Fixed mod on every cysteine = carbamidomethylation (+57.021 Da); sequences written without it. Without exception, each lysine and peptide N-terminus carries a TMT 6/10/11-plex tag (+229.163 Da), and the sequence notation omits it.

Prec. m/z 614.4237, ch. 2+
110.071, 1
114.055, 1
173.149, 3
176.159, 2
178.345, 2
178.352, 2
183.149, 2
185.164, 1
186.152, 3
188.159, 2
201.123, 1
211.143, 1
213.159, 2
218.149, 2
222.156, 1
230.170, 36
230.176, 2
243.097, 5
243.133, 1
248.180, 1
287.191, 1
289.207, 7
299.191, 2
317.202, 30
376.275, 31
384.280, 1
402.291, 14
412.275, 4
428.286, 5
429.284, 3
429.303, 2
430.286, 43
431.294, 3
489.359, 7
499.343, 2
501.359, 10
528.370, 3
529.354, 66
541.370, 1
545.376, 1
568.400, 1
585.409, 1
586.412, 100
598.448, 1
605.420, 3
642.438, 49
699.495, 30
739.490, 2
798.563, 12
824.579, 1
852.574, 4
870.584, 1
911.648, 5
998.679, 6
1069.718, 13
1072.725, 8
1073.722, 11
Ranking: {"SIVLPLK": "98%"}
Mods: only the fixed ones
Molecular formula: C53[13C]8H108N10[15N]2O13
Precursor mass error: -3.2 ppm
Bond coverage: 6 of 6
Neutral mass: 1226.833 Da
Order not shown by the fragments: none
Fragment ions:
376.275,y1
489.359,y2
586.412,y3
699.495,y4
798.563,y5
911.648,y6
317.202,b1
430.286,b2
529.354,b3
642.438,b4
739.490,b5
852.574,b6
568.400,y3-H2O
412.275,b2-H2O
289.207,a1
402.291,a2
501.359,a3
824.579,a6
605.420,p-H2O++
183.149,internal LP-CO
185.164,internal IV-CO
211.143,internal LP
213.159,internal IV
230.170,tag ion

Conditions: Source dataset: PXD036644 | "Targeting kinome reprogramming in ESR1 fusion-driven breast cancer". The study covers Homo sapiens and Mus musculus. Sample conditions: material: patient-derived xenograft tumor; clinical group: ER-positive breast cancer; fraction: 05. Enzymatic digestion was performed using trypsin. Instrument: LTQ Orbitrap, HCD.